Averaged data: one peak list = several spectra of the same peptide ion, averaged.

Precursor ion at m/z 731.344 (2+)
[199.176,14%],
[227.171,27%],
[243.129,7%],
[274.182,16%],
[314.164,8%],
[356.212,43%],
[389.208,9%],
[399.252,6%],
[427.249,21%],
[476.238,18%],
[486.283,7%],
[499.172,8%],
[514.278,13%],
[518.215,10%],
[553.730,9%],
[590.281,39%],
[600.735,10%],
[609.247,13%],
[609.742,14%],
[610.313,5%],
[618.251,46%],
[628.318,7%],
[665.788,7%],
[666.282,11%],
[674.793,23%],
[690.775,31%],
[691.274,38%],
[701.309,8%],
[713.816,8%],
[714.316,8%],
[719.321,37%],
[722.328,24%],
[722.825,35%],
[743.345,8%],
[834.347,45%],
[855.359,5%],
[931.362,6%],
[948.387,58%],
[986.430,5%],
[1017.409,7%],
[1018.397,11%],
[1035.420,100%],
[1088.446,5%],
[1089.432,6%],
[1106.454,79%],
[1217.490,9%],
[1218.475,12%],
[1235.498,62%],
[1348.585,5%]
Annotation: 199.18 is a2 | 227.17 is b2 | 243.13 is internal LE | 274.18 is y2 | 314.16 is internal LEA | 356.21 is b3 | 389.21 is y3 | 399.25 is a4 | 427.25 is b4 | 476.24 is y4 | 486.28 is a5 | 514.28 is b5 | 518.22 is y9++ | 553.73 is y10++ | 590.28 is y5 | 609.25 is y11-H2O++ | 609.74 is y11-NH3++ | 610.31 is b6-H2O | 618.25 is y11++ | 628.32 is b6 | 665.79 is y12-H2O++ | 666.28 is y12-NH3++ | 674.79 is y12++ | 701.31 is y6-H2O | 719.32 is y6 | 722.33 is prec-H2O++ | 722.83 is prec-NH3++ | 743.35 is b7 | 834.35 is y7 | 855.36 is b8-NH3 | 931.36 is y8-NH3 | 948.39 is y8 | 986.43 is b9 | 1017.41 is y9-H2O | 1018.40 is y9-NH3 | 1035.42 is y9 | 1088.45 is y10-H2O | 1089.43 is y10-NH3 | 1106.45 is y10 | 1217.49 is y11-H2O | 1218.48 is y11-NH3 | 1235.50 is y11 | 1348.59 is y12
Candidate: LLEASNDENSDVR [99%]
Modified residues: none | Calculated mass: 1460.6743 Da | Intensity explained: 90% | Bond coverage: 11 of 12 | Order not shown by the fragments: V12-R13

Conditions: Origin (species): Zea mays. Peptides were fragmented with CID.